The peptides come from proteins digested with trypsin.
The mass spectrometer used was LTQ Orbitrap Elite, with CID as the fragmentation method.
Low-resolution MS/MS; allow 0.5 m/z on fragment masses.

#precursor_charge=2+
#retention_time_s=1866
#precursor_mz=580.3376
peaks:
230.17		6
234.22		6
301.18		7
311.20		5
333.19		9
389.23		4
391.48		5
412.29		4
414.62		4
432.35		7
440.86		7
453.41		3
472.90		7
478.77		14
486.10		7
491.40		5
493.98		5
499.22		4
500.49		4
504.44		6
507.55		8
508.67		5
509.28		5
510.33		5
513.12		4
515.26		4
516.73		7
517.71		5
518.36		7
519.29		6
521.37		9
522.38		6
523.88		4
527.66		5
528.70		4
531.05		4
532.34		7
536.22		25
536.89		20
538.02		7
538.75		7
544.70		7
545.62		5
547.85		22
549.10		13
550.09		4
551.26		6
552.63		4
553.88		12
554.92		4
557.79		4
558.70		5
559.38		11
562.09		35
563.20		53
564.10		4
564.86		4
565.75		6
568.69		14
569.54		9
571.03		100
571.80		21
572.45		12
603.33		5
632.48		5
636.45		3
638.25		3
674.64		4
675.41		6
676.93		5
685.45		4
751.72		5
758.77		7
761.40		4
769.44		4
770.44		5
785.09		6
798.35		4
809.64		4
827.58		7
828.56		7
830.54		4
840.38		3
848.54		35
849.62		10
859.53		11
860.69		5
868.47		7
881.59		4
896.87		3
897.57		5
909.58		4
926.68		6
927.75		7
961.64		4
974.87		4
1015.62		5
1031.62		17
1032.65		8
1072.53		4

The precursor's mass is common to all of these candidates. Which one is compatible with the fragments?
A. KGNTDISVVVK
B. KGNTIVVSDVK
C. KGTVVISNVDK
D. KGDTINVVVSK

KGDTINVVVSK, option D. How many b and y ions match? 6 for A, 5 for B, 7 for C and 15 for D.

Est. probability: 0.99
Identified fragments:
- y2, 234.22
- b3, 301.18
- y3, 333.19
- y4, 432.35
- y9-H2O^2, 478.77
- b10^2 or y10-H2O^2, 507.55
- b5, 515.26
- p-H2O^2, 571.03
- b8, 827.58
- y8, 859.53
- y8+i, 860.69
- b9-NH3, 909.58
- b9, 926.68
- y10, 1031.62
- y10+i, 1032.65